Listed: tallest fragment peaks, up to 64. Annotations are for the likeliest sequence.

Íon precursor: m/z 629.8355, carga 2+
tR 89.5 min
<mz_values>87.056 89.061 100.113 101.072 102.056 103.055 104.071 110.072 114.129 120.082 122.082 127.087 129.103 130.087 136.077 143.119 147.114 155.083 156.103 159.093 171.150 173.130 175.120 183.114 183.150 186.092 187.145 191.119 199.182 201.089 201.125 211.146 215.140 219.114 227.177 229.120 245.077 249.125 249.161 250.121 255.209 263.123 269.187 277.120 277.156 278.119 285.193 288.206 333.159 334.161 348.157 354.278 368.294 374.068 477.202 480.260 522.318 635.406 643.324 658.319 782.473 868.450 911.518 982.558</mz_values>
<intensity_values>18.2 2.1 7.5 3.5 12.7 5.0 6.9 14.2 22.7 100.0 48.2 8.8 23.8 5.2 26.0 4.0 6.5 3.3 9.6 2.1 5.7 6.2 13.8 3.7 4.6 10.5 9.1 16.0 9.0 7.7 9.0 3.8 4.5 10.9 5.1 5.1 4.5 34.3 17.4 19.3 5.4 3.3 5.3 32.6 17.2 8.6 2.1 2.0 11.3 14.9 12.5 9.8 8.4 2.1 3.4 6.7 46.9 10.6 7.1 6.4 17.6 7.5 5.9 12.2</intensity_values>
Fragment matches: 120.082 immonium F, 522.318 y4, 249.125 a2, 277.120 b2, 782.473 y6, 110.072 immonium H, 175.120 y1, 102.056 immonium E, 348.157 b3, 982.558 y8, 635.406 y5, 911.518 y7, 477.202 b4, 288.206 y2
Best hit: FEAEFLPHIR
Posterior probability: 99%
Runners-up: none
Modified residues: none | Monoisotopic mass: 1257.6506 Da | Mass error: +4.6 ppm | Intensity explained: 40% | Protein's organism: Ixodes scapularis | Measured neutral mass: 1257.656 Da | Stretches of unproven order: F1-E2, P7-H8

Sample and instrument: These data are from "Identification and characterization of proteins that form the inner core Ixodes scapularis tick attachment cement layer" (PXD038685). Species in the dataset: Ixodes scapularis and Oryctolagus cuniculus. Conditions of this sample: extract: urea protein extract, trypsin digest. The protease here was trypsin. Instrument for these spectra: Q Exactive HF.